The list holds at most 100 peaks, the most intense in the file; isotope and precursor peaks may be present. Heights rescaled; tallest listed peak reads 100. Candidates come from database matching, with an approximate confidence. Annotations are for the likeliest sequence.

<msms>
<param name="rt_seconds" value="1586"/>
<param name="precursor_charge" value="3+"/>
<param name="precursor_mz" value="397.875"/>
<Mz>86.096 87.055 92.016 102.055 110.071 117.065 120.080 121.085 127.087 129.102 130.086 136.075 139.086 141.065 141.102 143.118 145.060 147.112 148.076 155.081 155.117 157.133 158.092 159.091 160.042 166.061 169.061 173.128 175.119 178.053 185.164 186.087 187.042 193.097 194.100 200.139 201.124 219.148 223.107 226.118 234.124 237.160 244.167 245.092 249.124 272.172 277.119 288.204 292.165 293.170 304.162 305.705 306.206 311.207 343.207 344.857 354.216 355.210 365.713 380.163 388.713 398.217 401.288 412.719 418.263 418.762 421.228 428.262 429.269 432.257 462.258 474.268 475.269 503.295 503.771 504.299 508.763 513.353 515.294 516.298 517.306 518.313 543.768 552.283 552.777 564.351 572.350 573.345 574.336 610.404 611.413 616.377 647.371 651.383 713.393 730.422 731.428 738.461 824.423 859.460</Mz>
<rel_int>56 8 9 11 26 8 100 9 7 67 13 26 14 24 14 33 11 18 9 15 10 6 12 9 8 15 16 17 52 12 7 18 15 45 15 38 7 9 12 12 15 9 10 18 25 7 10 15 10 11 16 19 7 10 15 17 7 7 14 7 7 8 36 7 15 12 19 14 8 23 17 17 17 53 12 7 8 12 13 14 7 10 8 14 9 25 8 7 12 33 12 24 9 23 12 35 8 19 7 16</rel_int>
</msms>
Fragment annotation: 175.119 y1 +R | 304.162 y2 +E | 432.257 y3 +K | 503.295 y4 +A | 616.377 y5 +L | 730.422 y6 +N | 365.713 y6²⁺ | 859.460 y7 +E | 503.771 y8²⁺ +F | 186.087 b2 +AN | 713.393 y6-NH3 | 421.228 y7-H2O²⁺ | 552.283 y9-NH3²⁺ | 169.061 b2-NH3 | 158.092 a2 | 86.096 Imm-L/I | 87.055 Imm-N | 102.055 Imm-E | 120.080 Imm-F | 121.085 Imm-F iso1 | 504.299 y4 iso1 | 731.428 y6 iso1
Match: ANFENLAKER
Chance of being right: 0.99
PTMs: none | Calculated monoisotopic mass: 1190.6044 Da | Matched intensity: 32% | Bond coverage: 8 of 9 | Protein: Src substrate cortactin (Cttn, Q60598) | Protein positions: 352-361 | Precursor neutral mass: 1190.603 Da

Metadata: Sampled organism(s): Mus musculus. The sample: material: keratinocytes; genotype: Cre-inducible TurboID-MAP3K1 transgenic. Enzyme used for proteolysis: trypsin. Instrument: Orbitrap Eclipse; fragmentation: HCD.